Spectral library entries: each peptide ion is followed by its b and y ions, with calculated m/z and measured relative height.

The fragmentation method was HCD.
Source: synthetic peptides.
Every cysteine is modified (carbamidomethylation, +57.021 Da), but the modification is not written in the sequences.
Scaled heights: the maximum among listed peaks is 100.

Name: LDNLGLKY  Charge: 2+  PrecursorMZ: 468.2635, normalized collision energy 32
182.081	37	y1
229.118	58	b2
297.186	2	y5^2
310.176	100	y2
343.161	54	b3
423.260	12	y3
456.245	3	b4
480.282	57	y4
513.267	19	b5
593.366	23	y5
626.351	3	b6
707.409	50	y6
822.436	71	y7

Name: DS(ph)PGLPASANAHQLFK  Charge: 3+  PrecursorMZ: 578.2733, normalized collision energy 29
147.113	10	y1
268.166	3	y4^2
283.033	7	b2
294.181	8	y2
336.695	2	y5^2
429.235	3	y7^2
437.107	4	b4
464.754	3	y8^2
508.270	7	y9^2
535.324	4	y4
543.788	2	y10^2
592.315	100	y11^2
648.857	3	y12^2
672.383	9	y5
677.367	11	y13^2
725.894	7	y14^2
743.420	4	y6
857.463	7	y7
928.500	6	y8
1015.532	8	y9
1086.569	4	y10
1183.622	6	y11

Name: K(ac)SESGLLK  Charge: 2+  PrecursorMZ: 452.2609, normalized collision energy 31
147.113	47	y1
258.145	35	b2
260.197	47	y2
373.281	6	y3
387.187	16	b3
430.302	13	y4
474.219	18	b4
517.334	28	y5
531.241	6	b5
644.325	8	b6
646.377	45	y6
733.409	100	y7
757.409	3	b7

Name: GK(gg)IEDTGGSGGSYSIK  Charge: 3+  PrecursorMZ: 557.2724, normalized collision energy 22
147.113	6	y1
260.197	4	y2
299.166	2	y5^2
300.167	20	b2
347.229	6	y3
356.187	6	y7^2
379.688	10	b6^2
399.703	37	y8^2
408.198	11	b7^2
413.251	17	b3
428.214	15	y9^2
436.709	21	b8^2
456.725	8	y10^2
480.225	18	b9^2
507.249	14	y11^2
508.736	6	b10^2
537.247	4	b11^2
542.293	13	b4
564.762	3	y12^2
580.763	2	b12^2
597.324	11	y5
629.283	7	y13^2
654.346	41	y6
657.320	16	b5
685.825	11	y14^2
705.810	4	b14^2
711.367	100	y7
758.368	22	b6
762.352	3	b15^2
798.399	34	y8
815.389	22	b7
855.421	29	y9
872.411	34	b8
912.442	18	y10
959.443	5	b9
1128.517	4	y12

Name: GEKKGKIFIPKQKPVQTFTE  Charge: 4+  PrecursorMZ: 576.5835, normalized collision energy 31
148.060	100	y1
187.071	6	b2
222.134	2	b4^2
249.108	63	y2
314.692	5	b6^2
315.166	2	b3
371.235	9	b7^2
396.177	2	y3
443.261	5	b4
444.769	17	b8^2
494.977	7	b13^3
500.283	2	b5
501.311	93	b9^2
549.837	3	b10^2
560.350	4	b15^3
603.037	7	b16^3
613.885	4	b11^2
628.378	6	b6
636.719	20	b17^3
651.856	1	y11^2
677.914	3	b12^2
685.742	17	b18^3
719.424	10	b19^3
741.462	6	b7
741.961	3	b13^2
840.022	3	b15^2
888.530	4	b8
904.051	3	b16^2
954.575	2	b17^2
1001.614	13	b9

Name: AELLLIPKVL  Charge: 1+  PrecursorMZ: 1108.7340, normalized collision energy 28
201.087	1	b2
314.171	17	b3
359.265	3	y3
427.255	49	b4
456.318	100	y4
540.339	88	b5
569.402	13	y5
653.423	28	b6
682.486	4	y6
795.570	1	y7
908.654	2	y8
977.639	23	b9

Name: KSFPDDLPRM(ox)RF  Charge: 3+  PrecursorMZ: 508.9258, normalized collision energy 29
166.086	6	y1
216.134	5	b2
363.203	3	b3
418.234	40	y6^2
475.747	19	y7^2
533.261	2	y8^2
575.282	4	b5
581.787	41	y9^2
655.322	38	y10^2
690.309	14	b6
698.838	100	y11^2

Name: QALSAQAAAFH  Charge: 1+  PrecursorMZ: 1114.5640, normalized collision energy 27
156.077	52	y1
200.103	14	b2
303.145	49	y2
313.187	12	b3
374.182	68	y3
400.219	16	b4
445.219	91	y4
471.256	33	b5
516.257	83	y5
599.315	22	b6
644.315	40	y6
670.352	41	b7
715.352	34	y7
741.389	66	b8
802.384	47	y8
812.426	100	b9
915.468	28	y9
959.495	77	b10
986.505	11	y10

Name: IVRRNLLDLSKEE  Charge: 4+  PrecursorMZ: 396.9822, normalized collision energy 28
148.060	1	y1
246.619	1	y4^2
277.103	1	y2
320.206	7	b5^2
327.538	2	b8^3
376.748	17	b6^2
405.198	7	y3
433.290	9	b7^2
479.956	2	b12^3
490.804	100	b8^2
492.230	18	y4
547.346	4	b9^2
605.314	2	y5

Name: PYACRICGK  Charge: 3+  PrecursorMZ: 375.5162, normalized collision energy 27
147.113	5	y1
204.134	9	y2
261.123	6	b2
324.650	2	b5^2
332.160	2	b3
364.165	6	y3
397.194	7	y6^2
432.713	63	y7^2
461.207	1	b7^2
477.249	2	y4
514.244	100	y8^2
633.350	2	y5
793.381	13	y6
864.418	8	y7

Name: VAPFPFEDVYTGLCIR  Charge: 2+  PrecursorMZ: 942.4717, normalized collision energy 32
171.113	8	b2
175.119	8	y1
268.166	20	b3
288.203	3	y2
415.234	4	b4
448.234	10	y3
561.318	3	y4
618.339	24	y5
719.387	34	y6
735.358	52	y12^2
808.893	13	y13^2
857.419	7	y14^2
882.450	63	y7
892.937	4	y15^2
981.519	32	y8
1096.546	36	y9
1225.588	38	y10
1372.657	22	y11
1469.709	100	y12
1616.778	8	y13
1713.830	4	y14

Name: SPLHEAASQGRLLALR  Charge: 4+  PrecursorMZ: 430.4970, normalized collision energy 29
175.119	20	y1
185.092	7	b2
282.642	3	b5^2
288.203	3	y2
318.161	9	b6^2
338.545	3	y9^3
353.680	4	b7^2
359.240	10	y3
399.769	36	y7^2
435.235	9	b4
463.798	36	y8^2
472.324	4	y4
474.604	91	y13^3
477.928	5	b14^3
507.314	100	y9^2
512.299	57	y14^3
515.623	15	b15^3
542.833	73	y10^2
544.650	69	y15^3
564.278	6	b5
578.352	57	y11^2
585.408	5	y5
635.315	9	b6
642.873	79	y12^2
706.352	7	b7
711.402	30	y13^2
767.944	3	y14^2

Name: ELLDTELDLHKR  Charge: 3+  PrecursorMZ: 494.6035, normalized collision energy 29
175.119	13	y1
243.134	10	b2
277.182	5	y4^2
303.214	6	y2
334.696	4	y5^2
391.238	13	y6^2
440.273	9	y3
455.759	14	y7^2
506.283	62	y8^2
553.357	13	y4
563.796	100	y9^2
620.338	50	y10^2
668.384	22	y5
676.880	3	y11^2
781.468	19	y6
910.510	8	y7
1011.558	4	y8

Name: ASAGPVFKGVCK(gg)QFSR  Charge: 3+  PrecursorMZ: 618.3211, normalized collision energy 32
159.076	46	b2
175.119	14	y1
230.114	6	b3
262.151	13	y2
287.135	12	b4
390.212	4	y5^2
409.219	19	y3
470.227	6	y6^2
537.278	20	y4
548.272	6	y8^2
612.319	34	y9^2
685.854	91	y10^2
735.388	47	y11^2
779.416	22	y5
783.914	87	y12^2
812.425	84	y13^2
815.441	4	b9
847.943	47	y14^2
891.459	24	y15^2
939.447	35	y6
1038.515	12	y7
1095.536	100	y8
1223.631	29	y9
1370.700	19	y10
1469.768	4	y11